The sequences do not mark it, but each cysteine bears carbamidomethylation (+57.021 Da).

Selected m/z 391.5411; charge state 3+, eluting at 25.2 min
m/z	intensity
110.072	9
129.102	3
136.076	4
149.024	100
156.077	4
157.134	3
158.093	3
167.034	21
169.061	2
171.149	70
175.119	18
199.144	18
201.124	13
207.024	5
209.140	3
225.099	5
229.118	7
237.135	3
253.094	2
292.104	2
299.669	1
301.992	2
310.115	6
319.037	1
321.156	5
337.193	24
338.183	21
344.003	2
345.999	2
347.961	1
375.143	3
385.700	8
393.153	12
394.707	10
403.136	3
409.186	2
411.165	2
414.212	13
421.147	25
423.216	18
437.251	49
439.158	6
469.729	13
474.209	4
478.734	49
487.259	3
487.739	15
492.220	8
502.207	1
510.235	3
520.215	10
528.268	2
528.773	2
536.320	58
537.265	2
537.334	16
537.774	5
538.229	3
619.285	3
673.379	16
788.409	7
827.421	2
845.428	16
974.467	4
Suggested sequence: VVEGN[+0.9840]HVVYR, secure, 99%
PTMs: deamidation on N5 | Molecular formula: C52H81N15O16 | Monoisotopic mass: 1171.5986 Da | Bonds covered: 8 of 9 | Protein match: Cytohesin-3 (CYTH3, O43739) | Organism: Homo sapiens | Measured neutral mass: 1171.601 Da | Order not fixed by the main ion series: none
Ion assignments: 110.072 imm(H) | 136.076 imm(Y) | 158.093 y1-NH3 | 171.149 a2 | 175.119 y1 | 199.144 b2 | 201.124 int. VE-CO | 209.140 int. HV-CO | 225.099 int. N[+0.9840]H-CO | 229.118 int. VE | 237.135 int. HV | 253.094 int. N[+0.9840]H | 310.115 int. GN[+0.9840]H | 321.156 y2-NH3 | 337.193 y5^2+ | 338.183 y2 | 394.707 y6^2+ | 409.186 int. GN[+0.9840]HV | 423.216 y7^2+ | 437.251 y3 | 439.158 int. EGN[+0.9840]H | 478.734 y8-H2O^2+ | 487.739 y8^2+ | 528.268 y9-H2O^2+ | 528.773 y9-H2O^2+ isotope | 536.320 y4 | 619.285 b6-H2O | 673.379 y5 | 788.409 y6 | 845.428 y7 | 974.467 y8

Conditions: The sample comes from Homo sapiens. Enzyme used for proteolysis: trypsin. Fragmentation method: HCD.